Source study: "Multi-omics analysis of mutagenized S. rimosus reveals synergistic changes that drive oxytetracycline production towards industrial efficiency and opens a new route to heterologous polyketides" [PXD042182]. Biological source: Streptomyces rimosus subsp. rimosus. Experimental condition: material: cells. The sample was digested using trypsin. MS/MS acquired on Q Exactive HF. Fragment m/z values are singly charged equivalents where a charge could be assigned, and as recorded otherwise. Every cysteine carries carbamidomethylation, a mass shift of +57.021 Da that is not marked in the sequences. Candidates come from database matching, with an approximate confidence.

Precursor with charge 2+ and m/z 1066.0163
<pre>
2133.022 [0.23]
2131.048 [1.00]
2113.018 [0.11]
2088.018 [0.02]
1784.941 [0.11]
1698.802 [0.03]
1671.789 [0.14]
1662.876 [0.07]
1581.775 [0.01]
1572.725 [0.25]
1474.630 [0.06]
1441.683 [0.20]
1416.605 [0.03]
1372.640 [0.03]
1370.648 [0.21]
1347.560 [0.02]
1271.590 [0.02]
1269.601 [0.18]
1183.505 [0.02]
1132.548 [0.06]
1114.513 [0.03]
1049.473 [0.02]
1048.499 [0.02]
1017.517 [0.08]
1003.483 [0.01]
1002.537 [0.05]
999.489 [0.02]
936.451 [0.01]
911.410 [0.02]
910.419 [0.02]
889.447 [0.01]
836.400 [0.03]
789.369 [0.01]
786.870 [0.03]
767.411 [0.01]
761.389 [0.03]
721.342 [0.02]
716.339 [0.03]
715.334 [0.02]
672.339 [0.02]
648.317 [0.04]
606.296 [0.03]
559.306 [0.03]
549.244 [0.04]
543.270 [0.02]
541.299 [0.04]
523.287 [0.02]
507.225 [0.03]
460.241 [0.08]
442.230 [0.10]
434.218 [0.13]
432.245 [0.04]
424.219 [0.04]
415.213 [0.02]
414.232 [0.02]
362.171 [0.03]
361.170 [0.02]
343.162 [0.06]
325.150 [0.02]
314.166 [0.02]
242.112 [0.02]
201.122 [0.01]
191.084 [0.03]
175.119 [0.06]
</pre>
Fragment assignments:
y1	175.119
internal TV	201.122
b3-18	242.112
b4-18	343.162
b4	361.170
a5	432.245
y3	434.218
b5-18	442.230
b5	460.241
b6-18	541.299
y4	549.244
b6	559.306
y5	648.317
b7-18	672.339
y12^2	721.342
b8	761.389
y13^2	786.870
y14^2	836.400
y7	889.447
y16^2	936.451
b10	999.489
y8	1017.517
b11	1114.513
y9	1132.548
y10	1269.601
b13	1370.648
y12	1441.683
y13	1572.725
y14	1671.789
Interpretation: TGTTVVMATHDQQIVDQMR, confident, 99%
Molecular formula: C87H147N27O31S2; Mass error: -0.8 ppm; Bond coverage: 15 of 18; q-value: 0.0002; Protein match: Cell division ATP-binding protein FtsE (ftsE, A0ABY3Z5U8); Stretches of unproven order: T1-T3, Q17-M18